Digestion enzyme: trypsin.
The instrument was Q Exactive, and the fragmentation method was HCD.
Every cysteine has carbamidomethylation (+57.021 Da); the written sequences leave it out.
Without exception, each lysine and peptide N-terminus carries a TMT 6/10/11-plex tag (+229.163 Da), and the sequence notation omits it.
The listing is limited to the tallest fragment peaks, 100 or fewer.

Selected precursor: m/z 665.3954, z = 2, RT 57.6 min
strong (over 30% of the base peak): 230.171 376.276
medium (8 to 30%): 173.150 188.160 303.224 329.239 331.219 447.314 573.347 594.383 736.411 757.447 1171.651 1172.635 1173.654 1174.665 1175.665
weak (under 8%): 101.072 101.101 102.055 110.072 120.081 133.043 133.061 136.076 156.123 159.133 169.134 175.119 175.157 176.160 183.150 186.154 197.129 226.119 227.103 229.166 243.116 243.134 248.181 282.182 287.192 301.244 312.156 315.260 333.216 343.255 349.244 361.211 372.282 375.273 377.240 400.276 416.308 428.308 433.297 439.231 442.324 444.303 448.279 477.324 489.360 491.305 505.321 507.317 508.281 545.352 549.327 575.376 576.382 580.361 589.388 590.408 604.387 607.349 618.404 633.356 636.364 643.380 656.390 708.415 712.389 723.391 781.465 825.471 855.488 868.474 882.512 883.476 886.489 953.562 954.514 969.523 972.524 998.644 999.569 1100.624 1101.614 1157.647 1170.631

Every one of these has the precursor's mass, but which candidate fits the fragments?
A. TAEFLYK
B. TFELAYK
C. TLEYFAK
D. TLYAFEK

C, that is, TLEYFAK.

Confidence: confident, 98%
Fragment ions: immonium E (102.055), immonium F (120.081), immonium Y (136.076), whole tag (230.171), a1 (303.224), b1 (331.219), y1 (376.276), a2 (416.308), b2 (444.303), y2 (447.314), a3 (545.352), b3 (573.347), y3 (594.383), p-H2O++ (656.390), a4 (708.415), b4 (736.411), y4 (757.447), a5 (855.488), y5-H2O (868.474), b5 (883.476), y5 (886.489), b6 (954.514), y6 (999.569)